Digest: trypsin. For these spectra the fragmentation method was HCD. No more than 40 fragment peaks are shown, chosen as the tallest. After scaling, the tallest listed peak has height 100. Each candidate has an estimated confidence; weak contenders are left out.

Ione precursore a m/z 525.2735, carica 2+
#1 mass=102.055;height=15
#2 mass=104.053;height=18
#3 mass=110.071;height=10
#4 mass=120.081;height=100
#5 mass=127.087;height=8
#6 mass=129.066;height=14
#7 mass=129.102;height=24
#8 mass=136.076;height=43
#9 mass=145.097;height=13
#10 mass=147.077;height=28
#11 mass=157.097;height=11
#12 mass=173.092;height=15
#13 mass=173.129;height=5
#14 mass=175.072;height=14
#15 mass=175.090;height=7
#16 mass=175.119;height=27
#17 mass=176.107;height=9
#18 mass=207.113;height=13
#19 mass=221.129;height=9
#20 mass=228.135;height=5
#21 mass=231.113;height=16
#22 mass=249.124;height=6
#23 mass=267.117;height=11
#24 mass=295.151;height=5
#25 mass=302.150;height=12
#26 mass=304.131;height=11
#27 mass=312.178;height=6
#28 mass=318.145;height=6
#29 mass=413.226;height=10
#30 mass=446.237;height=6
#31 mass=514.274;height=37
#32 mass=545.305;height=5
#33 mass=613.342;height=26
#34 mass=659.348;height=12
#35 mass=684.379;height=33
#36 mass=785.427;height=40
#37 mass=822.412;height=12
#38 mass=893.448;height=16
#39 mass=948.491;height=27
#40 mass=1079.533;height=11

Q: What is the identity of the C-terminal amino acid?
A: R, that is, arginine.

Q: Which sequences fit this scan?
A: (+43.01)-IAYNVEAAR, probability 0.85

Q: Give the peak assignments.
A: 175.119 [y1], 446.237 [y4], 545.305 [y5], 659.348 [y6], 822.412 [y7], 893.448 [y8], 157.097 [b1], 228.135 [b2], 129.102 [a1], 102.055 [immonium E], 136.076 [immonium Y]

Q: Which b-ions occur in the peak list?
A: b1 and b2.

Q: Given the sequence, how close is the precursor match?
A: The mass error is +2.2 ppm, as the calculated m/z is 525.2724.

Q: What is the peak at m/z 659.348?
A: m/z 659.348 is identified as y6, representing the last 6 residues (NVEAAR), charge 1+.